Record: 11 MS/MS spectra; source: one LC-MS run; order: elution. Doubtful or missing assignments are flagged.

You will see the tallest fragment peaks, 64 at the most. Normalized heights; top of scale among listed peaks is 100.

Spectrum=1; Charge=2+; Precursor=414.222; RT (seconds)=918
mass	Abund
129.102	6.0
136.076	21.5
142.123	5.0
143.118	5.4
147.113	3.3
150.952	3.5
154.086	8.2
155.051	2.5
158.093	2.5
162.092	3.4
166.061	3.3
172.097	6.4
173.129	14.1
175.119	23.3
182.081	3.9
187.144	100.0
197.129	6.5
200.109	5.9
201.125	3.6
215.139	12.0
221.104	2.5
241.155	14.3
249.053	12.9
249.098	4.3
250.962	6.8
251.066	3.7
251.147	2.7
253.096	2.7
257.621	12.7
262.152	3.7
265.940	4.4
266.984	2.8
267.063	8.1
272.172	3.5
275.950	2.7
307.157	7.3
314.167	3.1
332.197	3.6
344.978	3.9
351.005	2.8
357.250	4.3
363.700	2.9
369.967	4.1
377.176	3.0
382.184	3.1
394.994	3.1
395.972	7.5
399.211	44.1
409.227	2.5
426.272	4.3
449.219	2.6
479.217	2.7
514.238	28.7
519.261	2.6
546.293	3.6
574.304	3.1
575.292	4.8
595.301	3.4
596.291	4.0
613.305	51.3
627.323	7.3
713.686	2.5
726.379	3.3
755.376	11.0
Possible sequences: {"TIVDHSR": "95%"}
Theoretical neutral mass: 826.4297 Da; Stretches of unproven order: none
Peak assignments: 187.144 -> a2, 613.305 -> y5, 399.211 -> y3, 514.238 -> y4, 175.119 -> y1, 257.621 -> y4^2, 215.139 -> b2, 307.157 -> y5^2, 197.129 -> b2-H2O, 262.152 -> y2, 595.301 -> y5-H2O, 382.184 -> y3-NH3, 363.700 -> y6^2, 253.096 -> DH internal, 158.093 -> y1-NH3

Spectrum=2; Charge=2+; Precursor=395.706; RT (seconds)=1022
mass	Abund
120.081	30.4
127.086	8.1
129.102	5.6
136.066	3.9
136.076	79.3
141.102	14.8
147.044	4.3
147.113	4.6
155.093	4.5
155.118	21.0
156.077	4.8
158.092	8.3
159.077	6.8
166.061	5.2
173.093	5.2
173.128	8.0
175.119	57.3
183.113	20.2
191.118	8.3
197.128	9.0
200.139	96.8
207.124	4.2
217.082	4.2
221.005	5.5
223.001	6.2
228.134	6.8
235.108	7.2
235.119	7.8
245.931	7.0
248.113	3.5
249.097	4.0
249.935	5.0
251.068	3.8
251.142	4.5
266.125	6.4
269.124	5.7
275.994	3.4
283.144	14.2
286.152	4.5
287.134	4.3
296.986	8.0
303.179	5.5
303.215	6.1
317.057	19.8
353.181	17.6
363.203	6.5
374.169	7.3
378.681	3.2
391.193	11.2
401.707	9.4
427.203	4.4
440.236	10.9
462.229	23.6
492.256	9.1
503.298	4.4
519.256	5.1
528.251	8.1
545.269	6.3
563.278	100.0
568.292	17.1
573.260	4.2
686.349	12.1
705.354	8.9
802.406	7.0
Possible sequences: {"NITASER": "55%"}
Peak assignments: 563.278 -> y5, 200.139 -> a2, 175.119 -> y1, 462.229 -> y4, 391.193 -> y3, 158.092 -> y1-NH3, 374.169 -> y3-NH3, 228.134 -> b2, 545.269 -> y5-H2O, 286.152 -> y2-H2O, 287.134 -> y2-NH3

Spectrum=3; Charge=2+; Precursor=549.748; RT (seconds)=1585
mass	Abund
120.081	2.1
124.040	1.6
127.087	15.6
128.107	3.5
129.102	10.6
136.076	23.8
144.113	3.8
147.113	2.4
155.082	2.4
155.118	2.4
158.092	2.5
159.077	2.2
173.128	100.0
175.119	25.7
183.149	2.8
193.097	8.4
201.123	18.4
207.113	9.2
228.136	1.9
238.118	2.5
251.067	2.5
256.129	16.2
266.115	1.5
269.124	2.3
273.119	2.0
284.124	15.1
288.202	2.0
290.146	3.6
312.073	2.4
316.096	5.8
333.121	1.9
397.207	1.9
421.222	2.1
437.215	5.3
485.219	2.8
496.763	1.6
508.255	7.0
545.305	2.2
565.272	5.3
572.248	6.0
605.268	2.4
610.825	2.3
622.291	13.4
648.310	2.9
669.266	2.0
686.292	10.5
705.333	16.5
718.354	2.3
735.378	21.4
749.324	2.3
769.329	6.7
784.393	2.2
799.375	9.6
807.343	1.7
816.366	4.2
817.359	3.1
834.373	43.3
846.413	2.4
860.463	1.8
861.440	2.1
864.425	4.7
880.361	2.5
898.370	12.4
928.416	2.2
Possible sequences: {"TVEGM[+15.9949]QFDR": "85%", "TVEM[+15.9949]GQFDR": "10%"}
The order of two neighbouring residues is in doubt.
Theoretical neutral mass: 1097.4812 Da; Stretches of unproven order: T1-V2, G4-M5
Peak assignments (best match): 173.128 -> a2, 834.373 -> y7-CH4SO, 175.119 -> y1, 201.123 -> b2, 705.333 -> y6-CH4SO, 898.370 -> y7, 769.329 -> y6, 565.272 -> y4, 437.215 -> y3, 290.146 -> y2, 648.310 -> y5-CH4SO, 158.092 -> y1-NH3, 880.361 -> y7-H2O, 120.081 -> Imm-F, 273.119 -> y2-NH3, 333.121 -> GM[+15.9949]Q internal

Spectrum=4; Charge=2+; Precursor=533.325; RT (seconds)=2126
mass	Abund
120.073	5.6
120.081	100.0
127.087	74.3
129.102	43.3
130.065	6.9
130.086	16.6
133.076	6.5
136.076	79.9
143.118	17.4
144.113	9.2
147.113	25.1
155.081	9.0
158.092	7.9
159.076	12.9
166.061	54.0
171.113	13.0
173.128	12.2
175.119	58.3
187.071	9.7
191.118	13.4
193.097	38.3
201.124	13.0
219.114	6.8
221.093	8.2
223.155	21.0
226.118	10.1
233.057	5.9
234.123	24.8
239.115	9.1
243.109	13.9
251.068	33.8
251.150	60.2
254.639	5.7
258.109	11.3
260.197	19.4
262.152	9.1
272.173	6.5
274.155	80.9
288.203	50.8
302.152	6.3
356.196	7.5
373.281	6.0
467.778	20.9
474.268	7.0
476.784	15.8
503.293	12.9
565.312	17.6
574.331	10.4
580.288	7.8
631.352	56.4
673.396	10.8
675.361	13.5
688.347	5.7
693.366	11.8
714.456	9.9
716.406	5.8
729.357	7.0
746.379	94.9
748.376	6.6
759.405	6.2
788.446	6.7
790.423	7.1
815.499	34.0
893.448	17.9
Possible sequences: {"IHTVNQLLK": "95%"}
Theoretical neutral mass: 1064.6342 Da; Stretches of unproven order: V4-N5
Peak assignments: 274.155 -> b5-H2O^2, 251.150 -> b2, 129.102 -> y1-H2O, 815.499 -> y7, 147.113 -> y1, 223.155 -> a2, 467.778 -> y8-H2O^2, 260.197 -> y2, 565.312 -> b5, 130.086 -> y1-NH3, 476.784 -> y8^2, 675.361 -> b6-H2O, 693.366 -> b6, 714.456 -> y6, 356.196 -> NQL internal, 788.446 -> b7-H2O, 373.281 -> y3

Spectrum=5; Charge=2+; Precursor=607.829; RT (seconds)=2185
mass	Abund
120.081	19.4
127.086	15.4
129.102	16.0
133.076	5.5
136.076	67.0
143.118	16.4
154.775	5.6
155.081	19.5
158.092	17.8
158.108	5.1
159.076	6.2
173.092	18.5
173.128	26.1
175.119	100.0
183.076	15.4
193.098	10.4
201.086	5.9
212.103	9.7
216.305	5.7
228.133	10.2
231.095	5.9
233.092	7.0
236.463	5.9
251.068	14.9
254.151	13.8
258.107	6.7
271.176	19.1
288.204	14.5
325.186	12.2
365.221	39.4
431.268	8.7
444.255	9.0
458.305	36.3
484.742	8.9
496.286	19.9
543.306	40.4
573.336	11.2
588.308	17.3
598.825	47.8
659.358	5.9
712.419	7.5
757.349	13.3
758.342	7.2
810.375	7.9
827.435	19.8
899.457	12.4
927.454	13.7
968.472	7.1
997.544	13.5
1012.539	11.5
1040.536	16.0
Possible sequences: {"EAGIDRDAVLR": "98%"}
Theoretical neutral mass: 1213.6415 Da; Stretches of unproven order: I4-D5, A8-V9
Peak assignments: 175.119 -> y1, 598.825 -> precursor-H2O^2, 543.306 -> y10^2, 365.221 -> y6^2, 458.305 -> y4, 827.435 -> y7-NH3, 271.176 -> y2-NH3, 173.092 -> a2, 158.092 -> y1-NH3, 1040.536 -> b10, 183.076 -> b2-H2O, 288.204 -> y2, 927.454 -> b9, 997.544 -> y9-NH3, 757.349 -> b7, 899.457 -> a9, 1012.539 -> a10, 573.336 -> y5, 810.375 -> b8-H2O, 712.419 -> y6-NH3, 258.107 -> b3, 201.086 -> b2

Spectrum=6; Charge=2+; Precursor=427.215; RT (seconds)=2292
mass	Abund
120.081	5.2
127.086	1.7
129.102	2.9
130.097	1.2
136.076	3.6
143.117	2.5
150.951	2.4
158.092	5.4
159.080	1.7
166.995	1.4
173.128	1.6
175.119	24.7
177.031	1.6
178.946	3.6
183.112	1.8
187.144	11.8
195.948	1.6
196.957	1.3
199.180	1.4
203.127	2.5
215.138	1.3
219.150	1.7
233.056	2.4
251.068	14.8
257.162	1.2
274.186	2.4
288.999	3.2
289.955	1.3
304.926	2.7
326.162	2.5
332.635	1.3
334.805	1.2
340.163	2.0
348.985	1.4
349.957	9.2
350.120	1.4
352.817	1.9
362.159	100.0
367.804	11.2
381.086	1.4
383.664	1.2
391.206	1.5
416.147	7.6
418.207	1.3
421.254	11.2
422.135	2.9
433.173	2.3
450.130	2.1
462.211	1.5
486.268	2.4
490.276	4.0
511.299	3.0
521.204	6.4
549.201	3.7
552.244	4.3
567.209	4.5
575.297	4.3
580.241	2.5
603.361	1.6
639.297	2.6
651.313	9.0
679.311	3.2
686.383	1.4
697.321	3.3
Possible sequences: no peptide assigned

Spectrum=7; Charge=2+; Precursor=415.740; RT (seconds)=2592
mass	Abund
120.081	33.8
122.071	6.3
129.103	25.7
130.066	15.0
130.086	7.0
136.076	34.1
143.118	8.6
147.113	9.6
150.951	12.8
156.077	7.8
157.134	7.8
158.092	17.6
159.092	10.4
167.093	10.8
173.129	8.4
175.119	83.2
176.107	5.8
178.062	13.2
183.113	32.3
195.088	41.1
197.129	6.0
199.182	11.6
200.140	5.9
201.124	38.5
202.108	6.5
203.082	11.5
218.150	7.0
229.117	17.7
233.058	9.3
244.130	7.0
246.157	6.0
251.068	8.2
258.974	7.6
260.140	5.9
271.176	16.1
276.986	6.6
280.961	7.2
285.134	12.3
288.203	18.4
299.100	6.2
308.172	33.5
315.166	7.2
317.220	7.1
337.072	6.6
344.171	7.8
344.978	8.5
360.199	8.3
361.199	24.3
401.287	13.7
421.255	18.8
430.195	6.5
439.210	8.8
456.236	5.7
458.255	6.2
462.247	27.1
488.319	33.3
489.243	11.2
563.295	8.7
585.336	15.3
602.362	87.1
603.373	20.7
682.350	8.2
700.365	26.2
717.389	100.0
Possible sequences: {"LDNSLLR": "98%"}
Theoretical neutral mass: 829.4658 Da; Stretches of unproven order: none
Peak assignments: 717.389 -> y6, 602.362 -> y5, 175.119 -> y1, 201.124 -> a2, 488.319 -> y4, 700.365 -> y6-NH3, 288.203 -> y2, 229.117 -> b2, 158.092 -> y1-NH3, 271.176 -> y2-NH3, 585.336 -> y5-NH3, 401.287 -> y3, 315.166 -> a3, 430.195 -> b4

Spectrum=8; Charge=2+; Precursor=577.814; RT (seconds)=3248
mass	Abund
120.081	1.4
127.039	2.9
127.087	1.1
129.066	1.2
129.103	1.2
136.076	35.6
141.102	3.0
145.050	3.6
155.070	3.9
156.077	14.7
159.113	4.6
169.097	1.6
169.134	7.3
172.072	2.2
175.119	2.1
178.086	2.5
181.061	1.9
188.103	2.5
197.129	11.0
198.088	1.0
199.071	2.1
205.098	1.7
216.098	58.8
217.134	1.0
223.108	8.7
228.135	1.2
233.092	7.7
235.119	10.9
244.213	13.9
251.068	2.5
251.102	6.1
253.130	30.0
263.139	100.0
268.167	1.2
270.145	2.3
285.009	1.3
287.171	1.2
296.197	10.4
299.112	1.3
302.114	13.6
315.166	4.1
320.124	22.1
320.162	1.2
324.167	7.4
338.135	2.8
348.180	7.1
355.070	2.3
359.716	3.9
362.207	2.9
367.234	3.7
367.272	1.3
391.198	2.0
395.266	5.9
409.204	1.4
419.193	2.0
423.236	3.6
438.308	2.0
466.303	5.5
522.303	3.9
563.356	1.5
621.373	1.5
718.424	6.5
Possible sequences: none found

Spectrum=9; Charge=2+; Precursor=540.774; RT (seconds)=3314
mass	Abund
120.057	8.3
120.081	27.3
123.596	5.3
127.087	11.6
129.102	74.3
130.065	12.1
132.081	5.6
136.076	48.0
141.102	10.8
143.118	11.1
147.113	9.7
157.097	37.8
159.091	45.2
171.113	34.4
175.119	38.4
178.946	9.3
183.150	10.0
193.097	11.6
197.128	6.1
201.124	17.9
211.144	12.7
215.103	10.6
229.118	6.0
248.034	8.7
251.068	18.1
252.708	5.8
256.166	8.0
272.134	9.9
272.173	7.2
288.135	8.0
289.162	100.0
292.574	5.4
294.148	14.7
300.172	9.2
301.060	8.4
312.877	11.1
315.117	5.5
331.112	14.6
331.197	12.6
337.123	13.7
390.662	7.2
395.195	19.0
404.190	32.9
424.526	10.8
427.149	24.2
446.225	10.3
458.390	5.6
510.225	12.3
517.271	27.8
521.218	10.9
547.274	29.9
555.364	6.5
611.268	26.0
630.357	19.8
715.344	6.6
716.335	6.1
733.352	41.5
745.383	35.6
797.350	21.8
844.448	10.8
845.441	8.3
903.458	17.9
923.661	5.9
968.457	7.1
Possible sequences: {"LGLWTDTM[+15.9949]K": "95%"}
Theoretical neutral mass: 1079.5321 Da; Stretches of unproven order: L1-G2
Peak assignments: 129.102 -> y1-H2O, 159.091 -> Imm-W, 733.352 -> y6-CH4SO, 171.113 -> b2, 547.274 -> y5-CH4SO, 611.268 -> y5, 797.350 -> y6, 395.195 -> y3, 903.458 -> y8-CH4SO, 294.148 -> y2, 331.197 -> y3-CH4SO, 510.225 -> y4, 143.118 -> a2, 446.225 -> y4-CH4SO, 147.113 -> y1, 390.662 -> y6-NH3^2

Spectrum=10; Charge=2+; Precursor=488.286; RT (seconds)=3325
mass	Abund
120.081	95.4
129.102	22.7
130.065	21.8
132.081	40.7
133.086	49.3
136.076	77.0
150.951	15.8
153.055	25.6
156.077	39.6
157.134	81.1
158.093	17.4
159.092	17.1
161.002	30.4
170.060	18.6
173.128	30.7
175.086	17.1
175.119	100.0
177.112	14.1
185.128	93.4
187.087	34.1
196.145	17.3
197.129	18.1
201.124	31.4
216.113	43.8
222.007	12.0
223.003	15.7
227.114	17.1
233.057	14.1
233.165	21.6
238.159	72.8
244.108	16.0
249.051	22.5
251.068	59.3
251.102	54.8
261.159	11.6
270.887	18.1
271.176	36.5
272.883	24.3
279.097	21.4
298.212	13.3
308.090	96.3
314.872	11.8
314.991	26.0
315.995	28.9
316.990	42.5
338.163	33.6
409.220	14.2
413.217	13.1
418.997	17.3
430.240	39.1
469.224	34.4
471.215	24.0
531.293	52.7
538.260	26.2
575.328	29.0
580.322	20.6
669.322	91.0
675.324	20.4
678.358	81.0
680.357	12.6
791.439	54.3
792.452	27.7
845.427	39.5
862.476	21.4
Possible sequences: {"IAIFTPTGR": "95%"}
Theoretical neutral mass: 974.5549 Da; Stretches of unproven order: P6-G8
Peak assignments: 175.119 -> y1, 120.081 -> Imm-F, 185.128 -> b2, 157.134 -> a2, 678.358 -> y6, 791.439 -> y7, 531.293 -> y5, 430.240 -> y4, 862.476 -> y8, 158.093 -> y1-NH3, 298.212 -> b3, 413.217 -> y4-NH3

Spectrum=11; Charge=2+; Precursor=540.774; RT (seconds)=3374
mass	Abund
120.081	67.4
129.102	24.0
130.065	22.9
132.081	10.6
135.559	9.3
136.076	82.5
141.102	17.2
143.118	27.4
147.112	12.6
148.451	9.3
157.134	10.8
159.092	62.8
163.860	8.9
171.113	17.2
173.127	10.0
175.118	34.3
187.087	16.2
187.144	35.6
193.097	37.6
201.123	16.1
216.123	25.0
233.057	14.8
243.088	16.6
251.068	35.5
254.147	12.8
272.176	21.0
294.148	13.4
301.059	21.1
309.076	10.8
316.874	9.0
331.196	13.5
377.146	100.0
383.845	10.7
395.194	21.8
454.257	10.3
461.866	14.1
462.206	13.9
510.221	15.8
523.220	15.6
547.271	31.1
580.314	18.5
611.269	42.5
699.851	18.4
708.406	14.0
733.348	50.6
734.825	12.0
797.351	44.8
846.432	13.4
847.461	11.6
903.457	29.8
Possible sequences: {"LGLWTDTM[+15.9949]K": "98%"}
Theoretical neutral mass: 1079.5321 Da; Stretches of unproven order: L1-G2
Peak assignments: 159.092 -> Imm-W, 733.348 -> y6-CH4SO, 797.351 -> y6, 611.269 -> y5, 547.271 -> y5-CH4SO, 903.457 -> y8-CH4SO, 143.118 -> a2, 129.102 -> y1-H2O, 395.194 -> y3, 171.113 -> b2, 510.221 -> y4, 331.196 -> y3-CH4SO, 294.148 -> y2, 846.432 -> y7-CH4SO, 147.112 -> y1

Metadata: Proteolysis was carried out with trypsin.